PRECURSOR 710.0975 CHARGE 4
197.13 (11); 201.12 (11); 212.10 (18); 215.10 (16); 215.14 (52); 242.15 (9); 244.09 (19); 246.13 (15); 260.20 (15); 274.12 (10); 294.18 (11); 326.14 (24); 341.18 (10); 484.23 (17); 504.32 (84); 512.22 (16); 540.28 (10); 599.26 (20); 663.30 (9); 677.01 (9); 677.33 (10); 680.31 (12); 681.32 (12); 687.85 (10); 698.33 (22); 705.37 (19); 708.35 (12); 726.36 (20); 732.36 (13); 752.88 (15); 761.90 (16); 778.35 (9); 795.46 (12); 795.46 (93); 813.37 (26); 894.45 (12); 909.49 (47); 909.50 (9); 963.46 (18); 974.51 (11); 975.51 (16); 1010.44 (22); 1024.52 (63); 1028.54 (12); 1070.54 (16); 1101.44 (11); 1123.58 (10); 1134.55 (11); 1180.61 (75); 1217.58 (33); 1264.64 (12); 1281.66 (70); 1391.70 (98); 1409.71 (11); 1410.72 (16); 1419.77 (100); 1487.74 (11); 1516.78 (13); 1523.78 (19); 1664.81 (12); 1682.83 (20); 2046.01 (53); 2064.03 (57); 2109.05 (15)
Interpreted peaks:
| m/z | ion |
|---|---|
| 197.13 | b2-H2O |
| 212.10 | int PN |
| 215.10 | int VD |
| 215.14 | b2 |
| 242.15 | int IQ |
| 244.09 | int DQ |
| 246.13 | int C(cam)I-CO |
| 260.20 | y2 |
| 274.12 | int C(cam)I |
| 294.18 | b3-H2O |
| 326.14 | int PNN |
| 341.18 | y6-NH3 2+ |
| 504.32 | y4 |
| 512.22 | int PNNW |
| 540.28 | b5 |
| 599.26 | int PNNWS |
| 698.33 | int PNNWSV |
| 705.37 | y13 2+ |
| 708.35 | b6-H2O |
| 726.36 | b6 |
| 761.90 | y14 2+ |
| 795.46 | y7 |
| 894.45 | b8-H2O |
| 909.49 | y8 |
| 963.46 | y17 2+ |
| 1010.44 | b9-NH3 |
| 1024.52 | y9 |
| 1123.58 | y10 |
| 1180.61 | y11 |
| 1264.64 | y12-NH3 |
| 1281.66 | y12 |
| 1391.70 | y13-H2O |
| 1409.71 | y13 |
| 1410.72 | y13 isotope |
| 1664.81 | y15-H2O |
| 1682.83 | y15 |
Sequences that fit:
- LTPNNWSVDQC(cam)IQTGVDNPGHPFIK	very high
Elemental formula: C125H189N35O39S; Matched intensity: 59%; Bond coverage: 15 of 24; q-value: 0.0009; Protein match: Creatine kinase S-type, mitochondrial isoform X2 (ckmt2b, A0AC58JL81); Residues: 75-99; Neutral mass: 2836.361 Da; Residues the ladder does not order: L1-T2, P3-N5, S7-V8, D9-Q10, P19-H21, P22-F23, I24-K25

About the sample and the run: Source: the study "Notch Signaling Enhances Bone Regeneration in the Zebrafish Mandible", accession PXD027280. Species: Danio rerio. Experimental condition: material: regenerating mandible tissue. Protein cleavage by trypsin. Acquired on Q Exactive HF. The peak lists were processed by MaxQuant, which moves fragments of known charge to their 1+ m/z.